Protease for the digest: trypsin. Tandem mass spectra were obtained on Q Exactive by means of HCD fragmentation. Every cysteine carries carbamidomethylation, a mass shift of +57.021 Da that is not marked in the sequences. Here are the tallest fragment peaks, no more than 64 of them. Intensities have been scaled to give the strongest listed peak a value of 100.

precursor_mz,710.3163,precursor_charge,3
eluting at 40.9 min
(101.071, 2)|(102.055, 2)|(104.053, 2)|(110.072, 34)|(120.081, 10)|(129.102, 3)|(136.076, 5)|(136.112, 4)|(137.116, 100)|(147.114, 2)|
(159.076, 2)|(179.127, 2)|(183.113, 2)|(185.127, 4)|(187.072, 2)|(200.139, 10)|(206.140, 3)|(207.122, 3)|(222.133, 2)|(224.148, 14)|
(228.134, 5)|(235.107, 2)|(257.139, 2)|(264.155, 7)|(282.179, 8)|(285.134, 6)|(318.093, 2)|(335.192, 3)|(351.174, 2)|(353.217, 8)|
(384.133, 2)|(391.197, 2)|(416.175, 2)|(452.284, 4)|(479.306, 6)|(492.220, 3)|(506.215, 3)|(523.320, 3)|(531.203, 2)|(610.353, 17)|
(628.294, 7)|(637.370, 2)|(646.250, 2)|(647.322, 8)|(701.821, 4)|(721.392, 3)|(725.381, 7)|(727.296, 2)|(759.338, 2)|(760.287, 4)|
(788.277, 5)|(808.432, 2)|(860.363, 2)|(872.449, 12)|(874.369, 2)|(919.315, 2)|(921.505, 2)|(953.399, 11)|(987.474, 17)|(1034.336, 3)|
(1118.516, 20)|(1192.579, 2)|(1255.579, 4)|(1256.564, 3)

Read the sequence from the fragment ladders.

The precursor has m/z 710.3163 and charge 3+, which gives a neutral mass of 2127.927 Da.

y series | from C-terminus | start H2O + H+ (19.018):
y1 185.127: +166.109 = R(+10.01)
y2 282.179: +97.052 = P
y3 353.217: +71.038 = A
y4 452.284: +99.067 = V
y5 523.320: +71.036 = A
y6 610.353: +87.033 = S
y7 725.381: +115.028 = D
y8 872.449: +147.068 = F
y9 987.474: +115.025 = D
y10 1118.516: +131.042 = M
y11 1255.579: +137.063 = H
Step from the final y ion to the whole peptide (MH+): 873.36 = a gap (residues unknown)

b-ion ladder, read starting at the N-terminus, from a single proton (1.007):
b? 224.148: +223.141 = a gap (residues unknown)
b? 727.296: +503.148 = a gap (residues unknown)
b? 874.369: +147.073 = F

Partial sequence: [223.141][503.148]FHMDFDSAVAPR(+10).

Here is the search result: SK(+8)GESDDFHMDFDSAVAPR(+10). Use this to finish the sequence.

SK(+8) weighs 223.141, for the gap of 223.141.
GESDD weighs 503.150, for the gap of 503.148.
The whole peptide comes to 2127.929 Da, against 2127.927 measured.

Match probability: 0.99
Ions assigned: 102.055 immonium E; 104.053 immonium M; 110.072 immonium H; 120.081 immonium F; 159.076 internal-SA; 185.127 y_1; 187.072 internal-GE; 206.140 b_2-18; 207.122 b_2-17; 224.148 b_2; 257.139 internal-FH-28; 282.179 y_2; 285.134 internal-FH; 318.093 internal-SDD; 353.217 y_3; 384.133 internal-HMD; 416.175 internal-FHM; 452.284 y_4; 506.215 b_9^2+; 523.320 y_5; 531.203 internal-DFHM; 610.353 y_6; 628.294 y_11^2+; 701.821 y_12^2+; 725.381 y_7; 727.296 b_7; 759.338 y_13^2+; 860.363 y_15^2+; 872.449 y_8; 874.369 b_8; 953.399 y_17^2+; 987.474 y_9; 1118.516 y_10; 1255.579 y_11